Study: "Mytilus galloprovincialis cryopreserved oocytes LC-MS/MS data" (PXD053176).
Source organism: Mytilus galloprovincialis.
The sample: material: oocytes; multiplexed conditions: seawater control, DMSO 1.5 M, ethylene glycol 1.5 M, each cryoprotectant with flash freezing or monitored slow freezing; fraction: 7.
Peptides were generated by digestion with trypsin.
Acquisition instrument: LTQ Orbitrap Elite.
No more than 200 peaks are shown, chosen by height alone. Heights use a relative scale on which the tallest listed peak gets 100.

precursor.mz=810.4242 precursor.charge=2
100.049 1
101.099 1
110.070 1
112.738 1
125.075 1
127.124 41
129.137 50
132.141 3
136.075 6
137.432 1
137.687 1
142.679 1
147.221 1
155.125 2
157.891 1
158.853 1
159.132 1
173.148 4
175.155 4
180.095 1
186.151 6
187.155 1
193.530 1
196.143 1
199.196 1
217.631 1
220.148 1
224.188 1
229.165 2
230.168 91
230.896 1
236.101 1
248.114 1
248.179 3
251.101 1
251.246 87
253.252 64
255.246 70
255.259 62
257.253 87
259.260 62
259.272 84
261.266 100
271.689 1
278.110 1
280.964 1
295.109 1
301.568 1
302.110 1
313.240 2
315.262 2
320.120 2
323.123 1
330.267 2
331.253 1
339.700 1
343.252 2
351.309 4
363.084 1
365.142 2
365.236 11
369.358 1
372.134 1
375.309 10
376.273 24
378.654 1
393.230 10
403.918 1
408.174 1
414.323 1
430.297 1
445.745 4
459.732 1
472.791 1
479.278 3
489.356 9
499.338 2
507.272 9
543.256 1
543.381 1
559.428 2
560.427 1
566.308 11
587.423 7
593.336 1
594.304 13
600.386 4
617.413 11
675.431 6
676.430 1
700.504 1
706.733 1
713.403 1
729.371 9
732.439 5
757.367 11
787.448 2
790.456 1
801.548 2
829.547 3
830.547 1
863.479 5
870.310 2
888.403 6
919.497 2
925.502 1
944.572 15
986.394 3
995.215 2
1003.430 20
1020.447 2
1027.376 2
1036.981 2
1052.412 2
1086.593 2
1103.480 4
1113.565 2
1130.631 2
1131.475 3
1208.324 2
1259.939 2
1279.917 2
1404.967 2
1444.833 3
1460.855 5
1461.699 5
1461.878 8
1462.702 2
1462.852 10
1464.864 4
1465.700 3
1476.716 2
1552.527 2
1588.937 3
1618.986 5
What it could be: {"[TMT6plex]-YNSYMDQLK[TMT6plex]": "99%"}
Mods: a TMT 6/10/11-plex tag on the N-terminus and a TMT 6/10/11-plex tag on K9
Formula: C67[13C]8H116N14[15N]2O21S
Calculated mass: 1618.8431 Da
Error: -5.7 ppm
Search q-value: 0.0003
Measured neutral mass: 1618.834 Da
What each peak is: reporter ion (127.124), reporter ion (129.137), immonium Y (136.075), tag ion (230.168), a1+ (365.236), y1+ (376.273), b1+ (393.230), a2+ (479.278), y2+ (489.356), b2+ (507.272), a3+ (566.308), b3+ (594.304), y3-NH3+ (600.386), y3+ (617.413), a4+ (729.371), y4+ (732.439), b4+ (757.367), y5+ (863.479), b5+ (888.403), b6+ (1003.430), y7+ (1113.565)